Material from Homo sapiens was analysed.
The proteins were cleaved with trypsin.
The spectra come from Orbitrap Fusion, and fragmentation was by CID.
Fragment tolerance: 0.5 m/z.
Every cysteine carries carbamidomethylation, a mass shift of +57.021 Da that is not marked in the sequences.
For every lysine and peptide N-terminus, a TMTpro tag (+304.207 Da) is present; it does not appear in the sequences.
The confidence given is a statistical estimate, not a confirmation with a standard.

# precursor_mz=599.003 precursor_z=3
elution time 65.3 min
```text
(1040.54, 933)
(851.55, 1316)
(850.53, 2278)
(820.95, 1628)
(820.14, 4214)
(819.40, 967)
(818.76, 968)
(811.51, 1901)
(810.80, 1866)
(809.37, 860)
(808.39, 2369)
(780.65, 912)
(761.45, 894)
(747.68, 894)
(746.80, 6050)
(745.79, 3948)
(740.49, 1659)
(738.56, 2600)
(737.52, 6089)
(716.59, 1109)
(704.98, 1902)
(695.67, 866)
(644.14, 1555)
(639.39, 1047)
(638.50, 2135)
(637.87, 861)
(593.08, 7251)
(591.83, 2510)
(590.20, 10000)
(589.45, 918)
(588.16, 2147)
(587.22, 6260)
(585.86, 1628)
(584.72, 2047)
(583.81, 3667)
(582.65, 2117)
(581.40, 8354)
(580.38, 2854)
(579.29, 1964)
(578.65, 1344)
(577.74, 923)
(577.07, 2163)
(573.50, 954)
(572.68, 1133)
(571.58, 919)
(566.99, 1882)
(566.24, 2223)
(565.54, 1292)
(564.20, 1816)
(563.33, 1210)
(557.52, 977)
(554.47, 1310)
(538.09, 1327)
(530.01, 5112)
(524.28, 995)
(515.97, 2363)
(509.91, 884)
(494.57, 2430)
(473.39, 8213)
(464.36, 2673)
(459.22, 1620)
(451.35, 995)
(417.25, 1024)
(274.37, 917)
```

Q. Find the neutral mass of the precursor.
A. 1793.987 Da = 3 × (m/z − 1.00728).

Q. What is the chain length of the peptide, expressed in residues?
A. It contains 14 residues.

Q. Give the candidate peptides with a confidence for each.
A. GNTSGSHIVNHLVR
Chance of being right: 99%

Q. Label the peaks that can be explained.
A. 274.37 -> y2; 524.28 -> y4; 638.50 -> y5; 737.52 -> y6; 850.53 -> y7; 494.57 -> y8^2+; 538.09 -> y9^2+; 566.24 -> y10^2+; 808.39 -> b6; 473.39 -> b7^2+; 530.01 -> b8^2+; 579.29 -> b9^2+; 704.98 -> b11^2+; 761.45 -> b12^2+; 459.22 -> b2-NH3; 593.08 -> precursor-H2O^3+; 639.39 -> y5 isotope; 738.56 -> y6 isotope; 809.37 -> b6 isotope; 851.55 -> y7 isotope

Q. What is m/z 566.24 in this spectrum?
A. m/z 566.24 is labelled y10^2+, which refers to the last 10 residues (GSHIVNHLVR), charge 2+.

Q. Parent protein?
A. Regulator of nonsense transcripts 1 (UPF1, Q92900), residues 149 to 162.

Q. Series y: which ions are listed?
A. y2, y4, y5, y6, y7, y8, y9 and y10.

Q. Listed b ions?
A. b6, b7, b8, b9, b11 and b12.